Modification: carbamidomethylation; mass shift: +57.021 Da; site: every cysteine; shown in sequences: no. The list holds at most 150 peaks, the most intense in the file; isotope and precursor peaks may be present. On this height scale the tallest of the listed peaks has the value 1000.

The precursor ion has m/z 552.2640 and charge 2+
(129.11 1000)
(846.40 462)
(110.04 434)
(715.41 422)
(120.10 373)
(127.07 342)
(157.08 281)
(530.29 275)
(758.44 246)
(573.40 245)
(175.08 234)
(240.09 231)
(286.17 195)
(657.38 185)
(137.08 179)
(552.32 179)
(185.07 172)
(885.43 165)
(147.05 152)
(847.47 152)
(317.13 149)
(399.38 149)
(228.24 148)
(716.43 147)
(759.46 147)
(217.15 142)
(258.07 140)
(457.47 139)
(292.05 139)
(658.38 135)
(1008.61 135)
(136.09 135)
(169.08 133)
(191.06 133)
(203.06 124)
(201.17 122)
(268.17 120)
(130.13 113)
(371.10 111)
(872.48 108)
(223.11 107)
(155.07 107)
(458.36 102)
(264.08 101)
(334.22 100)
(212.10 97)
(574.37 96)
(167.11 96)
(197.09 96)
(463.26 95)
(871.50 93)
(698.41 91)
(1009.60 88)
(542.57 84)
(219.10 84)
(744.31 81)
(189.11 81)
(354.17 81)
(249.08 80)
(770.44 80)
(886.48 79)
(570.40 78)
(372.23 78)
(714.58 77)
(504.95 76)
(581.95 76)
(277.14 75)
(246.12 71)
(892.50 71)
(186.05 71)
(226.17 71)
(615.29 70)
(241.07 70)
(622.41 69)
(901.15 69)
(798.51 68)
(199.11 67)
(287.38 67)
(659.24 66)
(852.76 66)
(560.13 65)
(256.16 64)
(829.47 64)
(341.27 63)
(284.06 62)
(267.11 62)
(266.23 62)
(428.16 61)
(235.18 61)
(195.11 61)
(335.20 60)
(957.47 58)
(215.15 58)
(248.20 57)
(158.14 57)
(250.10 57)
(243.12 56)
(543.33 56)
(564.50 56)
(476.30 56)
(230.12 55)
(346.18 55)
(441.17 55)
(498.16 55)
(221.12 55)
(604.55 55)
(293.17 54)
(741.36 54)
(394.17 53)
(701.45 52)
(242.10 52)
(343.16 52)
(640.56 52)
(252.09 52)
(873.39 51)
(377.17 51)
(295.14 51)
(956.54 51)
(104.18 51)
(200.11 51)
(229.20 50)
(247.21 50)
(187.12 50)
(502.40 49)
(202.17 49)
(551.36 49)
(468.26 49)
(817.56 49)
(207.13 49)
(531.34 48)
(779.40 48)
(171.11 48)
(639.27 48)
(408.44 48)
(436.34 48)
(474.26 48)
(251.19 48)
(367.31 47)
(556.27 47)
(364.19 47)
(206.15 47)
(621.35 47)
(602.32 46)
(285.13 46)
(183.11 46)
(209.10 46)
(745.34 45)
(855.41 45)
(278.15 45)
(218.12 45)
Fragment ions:
m/z 167.11: y1-H2O
m/z 185.07: y1
m/z 230.12: a2
m/z 240.09: b2-H2O
m/z 258.07: b2
m/z 268.17: y2-H2O
m/z 286.17: y2
m/z 371.10: b3-H2O
m/z 399.38: y3
m/z 428.16: b4-H2O
m/z 530.29: y4
m/z 531.34: y4 13C
m/z 556.27: b5-H2O
m/z 658.38: y5
m/z 659.24: y5 13C
m/z 715.41: y6
m/z 716.43: y6 13C
m/z 846.40: y7
m/z 847.47: y7 13C
m/z 957.47: y8-NH3
Top hit: EQMGQMLTR[Label:13C(6)15N(4)] 0.99
Precursor error: -0.4 ppm
Explained intensity: 20%
Cleavages seen: 7 of 8
Precursor neutral mass: 1102.513 Da

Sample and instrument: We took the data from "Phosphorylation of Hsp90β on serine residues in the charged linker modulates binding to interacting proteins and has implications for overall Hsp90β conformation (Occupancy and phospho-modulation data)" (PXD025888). Material from Homo sapiens was analysed. For these measurements the instrument was Orbitrap Fusion. Fragments were measured at unit resolution, so match them within 0.5 m/z.